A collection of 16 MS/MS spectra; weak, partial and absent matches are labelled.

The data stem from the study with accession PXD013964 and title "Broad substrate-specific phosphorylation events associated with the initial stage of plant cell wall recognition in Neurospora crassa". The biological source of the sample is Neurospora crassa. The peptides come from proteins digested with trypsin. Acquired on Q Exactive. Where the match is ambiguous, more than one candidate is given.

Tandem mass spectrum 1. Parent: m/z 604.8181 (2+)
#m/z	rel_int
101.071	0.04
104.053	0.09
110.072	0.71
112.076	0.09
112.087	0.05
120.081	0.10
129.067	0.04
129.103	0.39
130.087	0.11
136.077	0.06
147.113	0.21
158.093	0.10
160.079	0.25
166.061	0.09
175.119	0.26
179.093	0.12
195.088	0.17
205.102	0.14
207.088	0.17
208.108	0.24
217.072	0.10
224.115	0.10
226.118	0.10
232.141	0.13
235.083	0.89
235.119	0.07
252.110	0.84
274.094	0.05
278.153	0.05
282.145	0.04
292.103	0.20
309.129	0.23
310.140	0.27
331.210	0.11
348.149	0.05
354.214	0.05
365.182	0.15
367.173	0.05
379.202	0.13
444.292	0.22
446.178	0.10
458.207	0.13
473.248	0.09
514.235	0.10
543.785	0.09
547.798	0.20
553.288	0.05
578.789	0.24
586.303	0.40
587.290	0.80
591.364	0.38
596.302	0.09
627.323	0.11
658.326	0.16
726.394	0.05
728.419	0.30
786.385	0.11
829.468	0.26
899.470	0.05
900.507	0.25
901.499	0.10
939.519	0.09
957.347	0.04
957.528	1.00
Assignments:
957.528 → y9
235.083 → b2-17
252.110 → b2
110.072 → immonium H
591.364 → y5
728.419 → y6
829.468 → y7
175.119 → y1
900.507 → y8
309.129 → b3
444.292 → y4
292.103 → b3-17
547.798 → y10^2+
195.088 → HG internal
232.141 → y2
331.210 → y3
120.081 → immonium F
224.115 → a2
158.093 → y1-17
596.302 → prec-17^2+
939.519 → y9-18
112.087 → immonium R-17
367.173 → HGAT internal
129.067 → GA internal
101.071 → GA-28 internal
Shortlist:
1. NHGATHFIVGR - firm, 99%
Residues the ladder does not order: none

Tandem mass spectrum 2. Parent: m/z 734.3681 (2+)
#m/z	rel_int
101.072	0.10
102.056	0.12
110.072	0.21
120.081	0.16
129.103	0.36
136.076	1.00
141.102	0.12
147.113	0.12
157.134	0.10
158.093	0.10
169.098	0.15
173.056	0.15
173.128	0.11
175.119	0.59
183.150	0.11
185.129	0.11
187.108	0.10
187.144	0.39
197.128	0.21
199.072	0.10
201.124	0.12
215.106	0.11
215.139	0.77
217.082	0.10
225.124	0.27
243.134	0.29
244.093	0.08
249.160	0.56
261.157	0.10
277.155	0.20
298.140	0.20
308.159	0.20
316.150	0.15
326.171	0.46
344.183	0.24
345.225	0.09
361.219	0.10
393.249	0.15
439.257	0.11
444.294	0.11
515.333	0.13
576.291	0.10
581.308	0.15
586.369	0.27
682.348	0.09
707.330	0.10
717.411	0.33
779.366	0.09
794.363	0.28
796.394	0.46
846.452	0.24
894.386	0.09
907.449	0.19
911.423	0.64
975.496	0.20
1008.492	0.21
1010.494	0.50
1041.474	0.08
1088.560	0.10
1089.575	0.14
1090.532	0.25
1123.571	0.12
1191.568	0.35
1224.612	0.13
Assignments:
136.076 → immonium Y
175.119 → y1
249.160 → a2
1191.568 → y11
717.411 → y7
586.369 → y6
1090.532 → y10
846.452 → y8
975.496 → y9
277.155 → b2
515.333 → y5
102.056 → immonium E
444.294 → y4
158.093 → y1-17
345.225 → y3
Shortlist:
1. IYTDEEMAAVVAR - good, 90%
Residues the ladder does not order: I1-Y2, V11-A12

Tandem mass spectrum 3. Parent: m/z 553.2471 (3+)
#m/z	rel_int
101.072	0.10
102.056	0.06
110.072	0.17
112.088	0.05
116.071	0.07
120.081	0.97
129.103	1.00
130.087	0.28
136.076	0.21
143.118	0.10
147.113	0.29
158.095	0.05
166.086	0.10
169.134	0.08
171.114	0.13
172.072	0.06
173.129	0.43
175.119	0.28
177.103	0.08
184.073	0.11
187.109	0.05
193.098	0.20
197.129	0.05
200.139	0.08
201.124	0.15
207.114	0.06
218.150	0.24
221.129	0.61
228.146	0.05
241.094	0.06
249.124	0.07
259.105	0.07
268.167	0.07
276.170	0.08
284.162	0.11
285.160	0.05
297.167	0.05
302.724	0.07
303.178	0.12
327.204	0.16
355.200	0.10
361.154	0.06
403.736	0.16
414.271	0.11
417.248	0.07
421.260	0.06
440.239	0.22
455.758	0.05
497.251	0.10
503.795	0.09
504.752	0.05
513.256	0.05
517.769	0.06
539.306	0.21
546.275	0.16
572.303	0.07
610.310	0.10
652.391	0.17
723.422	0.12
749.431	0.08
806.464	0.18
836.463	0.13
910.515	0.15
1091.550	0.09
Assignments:
120.081 → immonium F
221.129 → a2
175.119 → y1
136.076 → immonium Y
546.275 → y10-98^2+
836.463 → y7
1091.550 → y10-98
749.431 → y6
249.124 → b2
417.248 → y3
517.769 → y9-98^2+
102.056 → immonium E
158.095 → y1-17
112.088 → immonium R-17
Shortlist:
1. TFGYGS(ph)ESGFKLER - firm, 98%
Residues the ladder does not order: T1-F2, G3-E7, G9-K11, L12-E13

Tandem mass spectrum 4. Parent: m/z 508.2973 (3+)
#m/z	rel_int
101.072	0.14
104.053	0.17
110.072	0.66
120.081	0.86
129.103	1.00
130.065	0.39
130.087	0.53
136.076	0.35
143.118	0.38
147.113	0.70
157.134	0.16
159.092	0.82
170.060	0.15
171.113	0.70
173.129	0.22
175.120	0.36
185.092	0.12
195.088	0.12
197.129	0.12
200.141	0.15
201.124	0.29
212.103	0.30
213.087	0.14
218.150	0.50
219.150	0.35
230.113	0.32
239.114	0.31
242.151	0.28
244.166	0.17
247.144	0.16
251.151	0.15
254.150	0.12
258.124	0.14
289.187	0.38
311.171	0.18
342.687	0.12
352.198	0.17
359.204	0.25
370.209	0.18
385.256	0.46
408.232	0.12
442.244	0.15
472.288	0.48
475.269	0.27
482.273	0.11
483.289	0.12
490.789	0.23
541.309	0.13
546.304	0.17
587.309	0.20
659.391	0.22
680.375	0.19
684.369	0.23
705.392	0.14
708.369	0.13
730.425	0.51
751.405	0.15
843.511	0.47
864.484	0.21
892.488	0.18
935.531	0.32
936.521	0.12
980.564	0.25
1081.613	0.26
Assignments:
129.103 → y1-18
159.092 → immonium W
171.113 → b2
147.113 → y1
110.072 → immonium H
130.087 → y1-17
730.425 → y7
218.150 → y2
843.511 → y8
143.118 → a2
289.187 → y3
230.113 → GAT internal
239.114 → TH internal
212.103 → GAT-18 internal
201.124 → y2-17
242.151 → b3
475.269 → y4
1081.613 → y10
980.564 → y9
490.789 → y9^2+
659.391 → y6
864.484 → b9
680.375 → b7
546.304 → y5
352.198 → THL internal
200.141 → y2-18
251.151 → HL internal
442.244 → ALAW internal
705.392 → y14^2+
258.124 → AW internal
541.309 → y10^2+
482.273 → y9-17^2+
Shortlist:
1. LGATVTHLALAWAAK - firm, 99%
Residues the ladder does not order: T4-V5

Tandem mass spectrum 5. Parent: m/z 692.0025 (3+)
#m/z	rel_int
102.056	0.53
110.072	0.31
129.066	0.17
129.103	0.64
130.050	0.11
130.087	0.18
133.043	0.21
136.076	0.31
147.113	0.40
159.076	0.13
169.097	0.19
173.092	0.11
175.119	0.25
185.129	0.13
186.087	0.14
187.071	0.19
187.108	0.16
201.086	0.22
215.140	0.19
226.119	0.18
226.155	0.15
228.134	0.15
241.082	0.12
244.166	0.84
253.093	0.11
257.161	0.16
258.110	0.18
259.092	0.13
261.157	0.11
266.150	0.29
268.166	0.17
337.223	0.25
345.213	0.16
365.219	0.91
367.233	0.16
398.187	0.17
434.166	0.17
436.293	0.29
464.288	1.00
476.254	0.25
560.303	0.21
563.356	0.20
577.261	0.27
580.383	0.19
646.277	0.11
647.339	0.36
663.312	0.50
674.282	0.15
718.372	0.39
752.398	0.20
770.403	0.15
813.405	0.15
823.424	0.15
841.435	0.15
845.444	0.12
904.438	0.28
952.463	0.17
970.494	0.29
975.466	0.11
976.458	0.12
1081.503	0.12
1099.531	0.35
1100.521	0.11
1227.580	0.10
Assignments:
244.166 → y2
129.103 → y1-18
102.056 → a1
147.113 → y1
718.372 → y8
647.339 → y7
1099.531 → b9
970.494 → b8
904.438 → y10
560.303 → y6
752.398 → b6-18
215.140 → a2
130.087 → y1-17
258.110 → EAG internal
952.463 → b8-18
345.213 → y3
226.155 → y2-18
823.424 → b7-18
770.403 → b6
841.435 → b7
1081.503 → b9-18
975.466 → y11
1227.580 → b11
Shortlist:
1. EIERLEAEEAGEASGSATPK - firm, 98%
Residues the ladder does not order: E1-E6, G15-A17

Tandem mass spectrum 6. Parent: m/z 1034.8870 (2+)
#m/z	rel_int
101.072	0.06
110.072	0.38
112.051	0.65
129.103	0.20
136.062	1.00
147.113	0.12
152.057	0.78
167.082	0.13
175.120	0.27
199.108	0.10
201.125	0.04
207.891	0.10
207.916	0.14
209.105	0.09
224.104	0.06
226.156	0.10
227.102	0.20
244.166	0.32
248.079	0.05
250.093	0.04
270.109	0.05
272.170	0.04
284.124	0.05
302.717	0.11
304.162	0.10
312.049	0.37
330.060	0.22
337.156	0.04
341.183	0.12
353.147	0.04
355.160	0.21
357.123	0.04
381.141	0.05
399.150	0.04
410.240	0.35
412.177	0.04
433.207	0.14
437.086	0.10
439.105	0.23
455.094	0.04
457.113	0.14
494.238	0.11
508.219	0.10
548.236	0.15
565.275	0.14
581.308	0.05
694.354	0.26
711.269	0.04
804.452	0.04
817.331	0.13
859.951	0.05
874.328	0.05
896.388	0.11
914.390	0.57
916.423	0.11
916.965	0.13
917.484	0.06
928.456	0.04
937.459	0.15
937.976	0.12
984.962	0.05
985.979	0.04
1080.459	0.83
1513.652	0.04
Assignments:
1080.459 → y10-98
914.390 → y8
175.120 → y1
355.160 → PEQ internal
548.236 → y4
433.207 → y3
817.331 → y7
896.388 → y8-18
304.162 → y2
101.072 → immonium Q
270.109 → b3
381.141 → b4-18
284.124 → GPE internal
874.328 → b8-17
399.150 → b4
711.269 → b7-17
Shortlist:
1. DGPEQSNYPS(ph)PPGDDEER - firm, 98%
Residues the ladder does not order: D1-P3, Q5-S10, P12-D14

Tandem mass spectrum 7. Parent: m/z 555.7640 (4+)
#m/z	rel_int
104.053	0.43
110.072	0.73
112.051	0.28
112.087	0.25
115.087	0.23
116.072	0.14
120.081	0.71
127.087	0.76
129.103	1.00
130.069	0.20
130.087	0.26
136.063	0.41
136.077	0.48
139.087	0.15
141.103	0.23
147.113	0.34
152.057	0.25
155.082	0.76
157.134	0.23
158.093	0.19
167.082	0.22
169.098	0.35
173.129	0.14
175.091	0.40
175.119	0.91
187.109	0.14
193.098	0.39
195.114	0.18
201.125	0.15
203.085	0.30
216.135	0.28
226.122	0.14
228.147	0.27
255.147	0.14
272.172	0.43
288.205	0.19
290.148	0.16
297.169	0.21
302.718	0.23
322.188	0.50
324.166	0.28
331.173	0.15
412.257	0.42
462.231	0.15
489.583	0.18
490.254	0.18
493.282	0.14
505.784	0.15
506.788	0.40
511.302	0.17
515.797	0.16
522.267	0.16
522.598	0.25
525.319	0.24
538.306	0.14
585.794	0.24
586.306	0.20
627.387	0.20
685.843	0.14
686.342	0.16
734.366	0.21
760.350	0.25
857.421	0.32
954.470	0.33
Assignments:
129.103 → y1-18
412.257 → y4
147.113 → y1
228.147 → b2
130.087 → y1-17
112.087 → immonium R-17
297.169 → b3-98
627.387 → y6
201.125 → y2-17
Shortlist:
1. RAS(ph)PSGNDGVVDGSDVSKPPAK - tentative, 55%
2. RASPS(ph)GNDGVVDGSDVSKPPAK - speculative, 5%
Too few site-determining ions to place the modification firmly.

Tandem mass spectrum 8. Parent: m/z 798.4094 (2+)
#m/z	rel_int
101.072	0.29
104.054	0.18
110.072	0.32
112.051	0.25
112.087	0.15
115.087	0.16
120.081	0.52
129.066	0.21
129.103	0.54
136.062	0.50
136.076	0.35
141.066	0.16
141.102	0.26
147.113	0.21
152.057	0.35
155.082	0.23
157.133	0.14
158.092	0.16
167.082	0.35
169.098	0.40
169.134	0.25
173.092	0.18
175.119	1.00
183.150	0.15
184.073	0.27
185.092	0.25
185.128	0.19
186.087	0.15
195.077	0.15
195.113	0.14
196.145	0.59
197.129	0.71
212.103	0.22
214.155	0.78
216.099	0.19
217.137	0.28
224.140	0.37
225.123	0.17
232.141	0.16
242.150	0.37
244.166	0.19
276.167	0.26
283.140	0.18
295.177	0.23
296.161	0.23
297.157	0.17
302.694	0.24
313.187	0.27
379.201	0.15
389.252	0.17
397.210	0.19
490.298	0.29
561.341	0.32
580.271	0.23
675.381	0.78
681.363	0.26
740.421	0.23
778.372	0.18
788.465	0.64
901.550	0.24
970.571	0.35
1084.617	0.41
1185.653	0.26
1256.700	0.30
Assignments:
175.119 → y1
214.155 → a2
675.381 → y6
788.465 → y7
1084.617 → y10-98
242.150 → b2
224.140 → b2-18
970.571 → y9-98
561.341 → y5
1256.700 → y12-98
490.298 → y4
101.072 → a1
313.187 → b3
276.167 → y2
1185.653 → y11-98
901.550 → y8
296.161 → b3-17
295.177 → b3-18
155.082 → AT-18 internal
216.099 → TN internal
185.128 → LA internal
397.210 → b4-17
173.092 → AT internal
389.252 → y3
225.123 → b2-17
158.092 → y1-17
112.087 → immonium R-17
186.087 → NA internal
157.133 → LA-28 internal
Shortlist:
1. QLATNS(ph)LLNATLTR - firm, 99%
Residues the ladder does not order: Q1-L2, T4-S6

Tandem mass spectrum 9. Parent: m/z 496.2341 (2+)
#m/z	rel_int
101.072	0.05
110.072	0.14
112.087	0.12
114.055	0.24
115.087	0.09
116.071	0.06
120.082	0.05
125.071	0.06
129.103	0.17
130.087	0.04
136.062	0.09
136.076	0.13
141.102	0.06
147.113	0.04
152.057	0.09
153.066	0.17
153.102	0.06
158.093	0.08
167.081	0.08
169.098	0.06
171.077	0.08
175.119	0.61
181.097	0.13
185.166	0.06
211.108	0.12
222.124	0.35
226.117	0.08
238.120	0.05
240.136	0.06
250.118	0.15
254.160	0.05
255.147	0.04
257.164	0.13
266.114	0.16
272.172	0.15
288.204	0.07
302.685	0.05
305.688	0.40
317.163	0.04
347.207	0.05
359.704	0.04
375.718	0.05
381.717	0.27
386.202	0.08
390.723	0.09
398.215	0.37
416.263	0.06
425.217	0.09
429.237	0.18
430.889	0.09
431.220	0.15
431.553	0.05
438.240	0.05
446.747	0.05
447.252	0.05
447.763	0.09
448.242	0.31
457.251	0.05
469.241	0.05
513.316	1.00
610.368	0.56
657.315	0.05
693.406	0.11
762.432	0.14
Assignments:
513.316 → y4
175.119 → y1
610.368 → y5
305.688 → y5^2+
114.055 → b1
257.164 → y4^2+
112.087 → immonium R-17
693.406 → y6-98
390.723 → y7-98^2+
158.093 → y1-17
288.204 → y2
416.263 → y3
347.207 → y6-98^2+
101.072 → immonium Q
Shortlist:
1. (ac)-AST(ph)PPQIR - firm, 98%
Residues the ladder does not order: S2-T3

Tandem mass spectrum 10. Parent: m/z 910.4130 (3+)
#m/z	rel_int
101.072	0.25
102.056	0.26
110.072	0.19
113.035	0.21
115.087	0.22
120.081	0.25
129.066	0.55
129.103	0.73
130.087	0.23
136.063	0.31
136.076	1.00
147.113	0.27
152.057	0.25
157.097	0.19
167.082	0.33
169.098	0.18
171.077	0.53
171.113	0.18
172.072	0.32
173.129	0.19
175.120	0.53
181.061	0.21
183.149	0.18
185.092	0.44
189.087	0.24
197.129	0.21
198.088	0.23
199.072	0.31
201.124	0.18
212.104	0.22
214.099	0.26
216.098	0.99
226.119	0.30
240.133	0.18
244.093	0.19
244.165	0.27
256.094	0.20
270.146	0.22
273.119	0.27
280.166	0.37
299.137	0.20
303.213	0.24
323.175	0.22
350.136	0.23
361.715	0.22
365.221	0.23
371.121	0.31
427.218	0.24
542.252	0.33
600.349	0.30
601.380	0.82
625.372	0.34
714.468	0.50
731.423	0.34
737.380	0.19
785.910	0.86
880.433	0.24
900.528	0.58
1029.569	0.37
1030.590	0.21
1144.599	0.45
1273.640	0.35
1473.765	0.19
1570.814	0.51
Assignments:
216.098 → b2
785.910 → y14^2+
601.380 → y5
129.103 → y1-18
900.528 → y8
1570.814 → y14
714.468 → y6
1144.599 → y10
1029.569 → y9
1273.640 → y11
371.121 → b4-17
199.072 → b2-17
273.119 → b3
147.113 → y1
102.056 → immonium E
101.072 → immonium Q
303.213 → y2
427.218 → PSLE internal
198.088 → b2-18
130.087 → y1-17
256.094 → b3-17
1473.765 → y13
737.380 → y13^2+
Shortlist:
1. TNGDSTES(ph)SSLPSLEDEGEIGQLRK - speculative, 35%
2. TNGDSTESS(ph)SLPSLEDEGEIGQLRK - speculative, 20%
3. TNGDST(ph)ESSSLPSLEDEGEIGQLRK - speculative, 20%
4. TNGDSTESSS(ph)LPSLEDEGEIGQLRK - speculative, 15%
Too few site-determining ions to place the modification firmly.

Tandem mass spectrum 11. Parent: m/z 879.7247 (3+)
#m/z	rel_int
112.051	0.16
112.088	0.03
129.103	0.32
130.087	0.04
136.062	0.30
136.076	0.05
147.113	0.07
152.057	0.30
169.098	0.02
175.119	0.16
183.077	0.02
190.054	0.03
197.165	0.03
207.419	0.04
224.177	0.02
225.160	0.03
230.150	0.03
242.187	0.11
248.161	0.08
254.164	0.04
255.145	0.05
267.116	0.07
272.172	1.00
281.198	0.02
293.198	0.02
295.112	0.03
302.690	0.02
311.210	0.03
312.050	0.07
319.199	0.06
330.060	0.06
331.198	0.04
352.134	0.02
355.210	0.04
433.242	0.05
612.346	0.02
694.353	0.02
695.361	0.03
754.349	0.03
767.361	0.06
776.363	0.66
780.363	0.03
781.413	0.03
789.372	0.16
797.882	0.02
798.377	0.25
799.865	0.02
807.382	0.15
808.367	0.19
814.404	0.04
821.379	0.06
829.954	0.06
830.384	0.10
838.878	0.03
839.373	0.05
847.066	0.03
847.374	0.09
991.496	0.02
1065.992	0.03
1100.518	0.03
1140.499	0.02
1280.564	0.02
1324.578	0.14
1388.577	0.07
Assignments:
129.103 → y1-18
242.187 → b2
248.161 → y2
147.113 → y1
319.199 → y3
839.373 → b16-98^2+ isotope
433.242 → y4
130.087 → y1-17
225.160 → b2-17
838.878 → b16-98^2+
230.150 → y2-18
311.210 → b3-98
847.066 → prec-98^3+
112.088 → immonium R-17
224.177 → b2-18
1140.499 → y11-18
Shortlist:
1. KLS(ph)VSGNNEQARDS(ph)GAETSINATK - tentative, 55%
2. KLS(ph)VS(ph)GNNEQARDSGAETSINATK - speculative, 15%
3. KLSVS(ph)GNNEQARDS(ph)GAETSINATK - speculative, 10%
Too few site-determining ions to place the modification firmly.

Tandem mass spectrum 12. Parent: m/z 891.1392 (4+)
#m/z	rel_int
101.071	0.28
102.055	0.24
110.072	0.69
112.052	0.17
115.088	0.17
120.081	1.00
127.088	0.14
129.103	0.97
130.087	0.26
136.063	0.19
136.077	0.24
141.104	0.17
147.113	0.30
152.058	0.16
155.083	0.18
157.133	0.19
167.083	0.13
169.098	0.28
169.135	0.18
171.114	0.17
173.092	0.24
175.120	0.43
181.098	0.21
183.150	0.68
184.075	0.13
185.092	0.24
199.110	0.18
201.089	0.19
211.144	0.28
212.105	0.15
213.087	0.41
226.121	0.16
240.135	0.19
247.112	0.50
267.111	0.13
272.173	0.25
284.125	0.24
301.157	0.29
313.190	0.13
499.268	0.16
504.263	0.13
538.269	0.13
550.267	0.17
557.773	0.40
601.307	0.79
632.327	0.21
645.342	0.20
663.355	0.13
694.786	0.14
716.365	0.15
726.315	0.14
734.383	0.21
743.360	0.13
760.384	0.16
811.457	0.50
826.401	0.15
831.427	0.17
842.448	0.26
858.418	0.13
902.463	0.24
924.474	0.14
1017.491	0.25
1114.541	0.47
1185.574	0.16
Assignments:
129.103 → y1-18
110.072 → immonium H
1114.541 → y10
557.773 → y10^2+
147.113 → y1
101.071 → immonium Q
130.087 → y1-17
1017.491 → y9
102.055 → immonium E
173.092 → a2
902.463 → y8
284.125 → APD internal
632.327 → y5
201.089 → b2
550.267 → PVHES internal
831.427 → y7
760.384 → y6
1185.574 → y11
826.401 → y15^2+
694.786 → b13-98^2+
924.474 → y17^2+
743.360 → y6-17
Shortlist:
1. AEKKDDDDS(ph)ESADEVPVHESLAPDAAQNEIEK - tentative, 50%
2. AEKKDDDDSES(ph)ADEVPVHESLAPDAAQNEIEK - tentative, 40%
Too few site-determining ions to place the modification firmly.

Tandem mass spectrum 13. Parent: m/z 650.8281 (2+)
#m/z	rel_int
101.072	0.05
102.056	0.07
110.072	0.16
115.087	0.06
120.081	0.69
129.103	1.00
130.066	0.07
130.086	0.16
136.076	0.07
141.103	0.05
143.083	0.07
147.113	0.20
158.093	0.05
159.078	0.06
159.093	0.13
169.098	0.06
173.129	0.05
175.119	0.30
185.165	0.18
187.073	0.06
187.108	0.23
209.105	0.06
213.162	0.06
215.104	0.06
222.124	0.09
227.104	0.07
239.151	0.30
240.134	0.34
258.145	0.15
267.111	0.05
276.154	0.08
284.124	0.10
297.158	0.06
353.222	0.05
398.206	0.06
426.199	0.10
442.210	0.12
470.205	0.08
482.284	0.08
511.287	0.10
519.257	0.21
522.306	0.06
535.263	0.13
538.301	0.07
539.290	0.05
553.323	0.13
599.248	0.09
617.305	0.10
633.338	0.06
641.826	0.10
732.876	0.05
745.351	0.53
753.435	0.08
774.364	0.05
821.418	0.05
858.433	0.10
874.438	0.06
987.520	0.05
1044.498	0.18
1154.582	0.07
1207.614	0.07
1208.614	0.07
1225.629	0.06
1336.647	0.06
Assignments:
129.103 → y1-18
745.351 → y6
240.134 → b2-17
239.151 → b2-18
519.257 → y4
147.113 → y1
1044.498 → y9
130.086 → y1-17
258.145 → y2-18
159.093 → immonium W
858.433 → y7
641.826 → prec-18^2+
426.199 → b4-17
284.124 → PEG internal
599.248 → PEGWE internal
470.205 → PEGW internal
276.154 → y2
1154.582 → y10-18
102.056 → immonium E
538.301 → b5-18
297.158 → b3-17
821.418 → b8-18
539.290 → b5-17
101.072 → a1
Shortlist:
1. QKGELPEGWEK - firm, 99%
Residues the ladder does not order: Q1-K2, G3-E4, P6-E7, G8-W9

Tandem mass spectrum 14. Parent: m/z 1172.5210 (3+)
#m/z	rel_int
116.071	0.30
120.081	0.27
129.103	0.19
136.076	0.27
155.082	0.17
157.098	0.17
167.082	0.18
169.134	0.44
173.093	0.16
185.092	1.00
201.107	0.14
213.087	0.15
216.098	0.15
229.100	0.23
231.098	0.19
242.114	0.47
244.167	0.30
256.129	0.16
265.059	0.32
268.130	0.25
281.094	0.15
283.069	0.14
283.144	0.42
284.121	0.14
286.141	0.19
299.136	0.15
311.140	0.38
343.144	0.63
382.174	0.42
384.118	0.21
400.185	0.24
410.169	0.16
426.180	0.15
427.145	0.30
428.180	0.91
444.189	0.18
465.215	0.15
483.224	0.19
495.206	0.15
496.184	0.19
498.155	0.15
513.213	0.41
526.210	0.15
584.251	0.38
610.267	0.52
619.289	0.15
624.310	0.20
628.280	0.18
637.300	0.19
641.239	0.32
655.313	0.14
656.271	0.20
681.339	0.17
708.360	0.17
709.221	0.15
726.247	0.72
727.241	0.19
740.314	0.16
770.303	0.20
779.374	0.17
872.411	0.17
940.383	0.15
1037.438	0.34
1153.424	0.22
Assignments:
185.092 → y2-98
428.180 → PSGGE internal
726.247 → y6
343.144 → PMN internal
242.114 → PSG internal
283.144 → a2
382.174 → b3
311.140 → b2
265.059 → y2-18
116.071 → y1
136.076 → immonium Y
120.081 → immonium F
400.185 → y4-98
1153.424 → y11
384.118 → y3
637.300 → b6-18
286.141 → y3-98
483.224 → b4
628.280 → y6-98
444.189 → PMNT internal
779.374 → b8-18
256.129 → TGP internal
299.136 → PSGG internal
709.221 → y6-17
465.215 → b4-18
498.155 → y4
283.069 → y2
655.313 → b6
Shortlist:
1. YFATTAAAQATGPLMGAATEAGNPVPSGGEPMNTS(ph)P - good, 90%
Residues the ladder does not order: Y1-F2, T5-A6, A7-V25, P26-E30, P31-M32

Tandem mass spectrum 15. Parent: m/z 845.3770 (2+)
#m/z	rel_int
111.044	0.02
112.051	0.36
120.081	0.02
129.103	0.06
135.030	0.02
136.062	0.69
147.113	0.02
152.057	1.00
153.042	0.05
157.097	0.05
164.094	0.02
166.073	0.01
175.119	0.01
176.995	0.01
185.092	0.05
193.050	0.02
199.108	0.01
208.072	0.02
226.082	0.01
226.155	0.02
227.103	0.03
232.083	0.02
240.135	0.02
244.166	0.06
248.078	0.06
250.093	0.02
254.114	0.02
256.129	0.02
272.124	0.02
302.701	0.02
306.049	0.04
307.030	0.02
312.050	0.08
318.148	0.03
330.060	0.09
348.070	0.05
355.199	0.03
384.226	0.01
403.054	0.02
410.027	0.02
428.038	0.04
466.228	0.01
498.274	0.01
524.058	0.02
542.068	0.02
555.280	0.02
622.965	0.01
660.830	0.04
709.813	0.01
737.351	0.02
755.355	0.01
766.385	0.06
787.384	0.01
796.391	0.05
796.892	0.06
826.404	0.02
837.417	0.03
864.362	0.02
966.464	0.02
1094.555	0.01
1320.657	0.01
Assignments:
766.385 → y9-98
244.166 → y2
129.103 → y1-18
796.892 → prec-98^2+ isotope
796.391 → prec-98^2+
185.092 → b2
157.097 → a2
660.830 → y14-98^2+
837.417 → y10-98
864.362 → y9
966.464 → y11-98
254.114 → b3-18
226.155 → y2-18
737.351 → b7-18
272.124 → b3
147.113 → y1
1094.555 → y12-98
755.355 → b7
1320.657 → y14-98
709.813 → y14^2+
384.226 → y4-98
Shortlist:
1. SPSPEKEAPGNGGAS(ph)PK - good, 90%
Residues the ladder does not order: S1-P2, P4-E7, P9-S15

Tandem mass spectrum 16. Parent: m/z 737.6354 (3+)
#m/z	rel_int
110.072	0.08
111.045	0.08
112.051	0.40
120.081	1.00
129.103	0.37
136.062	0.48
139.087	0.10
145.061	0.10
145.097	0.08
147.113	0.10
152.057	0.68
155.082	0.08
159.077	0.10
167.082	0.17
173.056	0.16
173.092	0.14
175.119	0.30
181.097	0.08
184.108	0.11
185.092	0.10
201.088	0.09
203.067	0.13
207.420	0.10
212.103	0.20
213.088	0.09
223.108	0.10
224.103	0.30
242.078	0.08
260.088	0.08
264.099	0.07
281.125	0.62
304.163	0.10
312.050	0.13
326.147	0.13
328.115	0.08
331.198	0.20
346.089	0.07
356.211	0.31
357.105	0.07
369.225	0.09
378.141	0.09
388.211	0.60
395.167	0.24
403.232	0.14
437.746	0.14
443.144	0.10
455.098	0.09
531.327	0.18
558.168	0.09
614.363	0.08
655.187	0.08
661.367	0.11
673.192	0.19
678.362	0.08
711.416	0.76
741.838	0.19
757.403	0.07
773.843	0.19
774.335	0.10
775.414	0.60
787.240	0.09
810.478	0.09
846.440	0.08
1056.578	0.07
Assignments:
711.416 → y6-64
388.211 → y6^2+
775.414 → y6
356.211 → y6-64^2+
175.119 → y1
673.192 → PDDDDD internal
741.838 → y13-64^2+
773.843 → y13^2+
531.327 → y4
437.746 → y7^2+
173.092 → b2
403.232 → y3
326.147 → PNN internal
443.144 → PDDD internal
304.163 → y2
558.168 → PDDDD internal
155.082 → b2-18
678.362 → y5
145.097 → a2
328.115 → PDD internal
614.363 → y5-64
346.089 → DDD internal
757.403 → y6-18
Shortlist:
1. ATS(ph)PNNPDDDDDVPM(ox)KVER - firm, 98%
Residues the ladder does not order: A1-T2, S3-N6, P7-D12